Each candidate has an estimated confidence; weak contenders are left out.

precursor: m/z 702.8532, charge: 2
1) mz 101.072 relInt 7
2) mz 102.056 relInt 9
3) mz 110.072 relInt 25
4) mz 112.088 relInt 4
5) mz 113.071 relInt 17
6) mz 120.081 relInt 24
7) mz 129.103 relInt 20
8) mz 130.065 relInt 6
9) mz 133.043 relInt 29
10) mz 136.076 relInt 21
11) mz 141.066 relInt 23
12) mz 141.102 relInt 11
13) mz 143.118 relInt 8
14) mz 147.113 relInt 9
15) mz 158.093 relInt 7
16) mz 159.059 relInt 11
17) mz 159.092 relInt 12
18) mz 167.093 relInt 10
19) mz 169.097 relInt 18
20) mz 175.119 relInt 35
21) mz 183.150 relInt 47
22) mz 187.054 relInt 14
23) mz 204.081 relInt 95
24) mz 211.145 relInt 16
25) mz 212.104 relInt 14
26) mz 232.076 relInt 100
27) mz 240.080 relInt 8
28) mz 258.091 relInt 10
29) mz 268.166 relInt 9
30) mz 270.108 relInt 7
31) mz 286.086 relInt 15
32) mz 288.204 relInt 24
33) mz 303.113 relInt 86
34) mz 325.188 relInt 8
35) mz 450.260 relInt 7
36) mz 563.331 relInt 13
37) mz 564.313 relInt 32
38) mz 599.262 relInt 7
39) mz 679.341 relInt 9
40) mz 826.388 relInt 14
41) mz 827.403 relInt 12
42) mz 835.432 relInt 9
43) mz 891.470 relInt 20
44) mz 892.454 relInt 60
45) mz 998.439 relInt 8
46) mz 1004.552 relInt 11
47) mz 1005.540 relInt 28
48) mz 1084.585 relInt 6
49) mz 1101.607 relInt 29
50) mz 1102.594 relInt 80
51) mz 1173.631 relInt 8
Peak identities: 232.08 b_2; 204.08 a_2; 303.11 b_3; 1102.59 y_10; 892.45 y_8; 183.15 int PL-CO; 175.12 y_1; 564.31 y_4; 133.04 a_1; 1005.54 y_9; 288.20 y_2; 120.08 Imm-F; 169.10 int AP; 211.15 int PL; 141.10 int AP-CO; 679.34 y_5; 835.43 y_7; 268.17 int PLG; 1173.63 y_11; 325.19 int PLGG; 158.09 y_1-NH3; 1084.59 y_10-H2O; 112.09 Imm-R-NH3
Likeliest peptide: C(cam)AAPLGGVDFQ(deam)LR - 0.95
Chemical formula: C61H97N17O19S
Backbone bonds with an ion: 9 of 12
Organism: Equus caballus
Neutral mass: 1403.692 Da

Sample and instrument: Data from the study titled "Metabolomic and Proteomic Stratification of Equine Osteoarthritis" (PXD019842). Biological source: Equus caballus. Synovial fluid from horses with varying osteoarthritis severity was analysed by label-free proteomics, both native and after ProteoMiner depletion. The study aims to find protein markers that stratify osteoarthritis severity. Sample details: material: synovial fluid; extract: native (no depletion). The proteins underwent trypsin digestion. The instrument used was Q Exactive.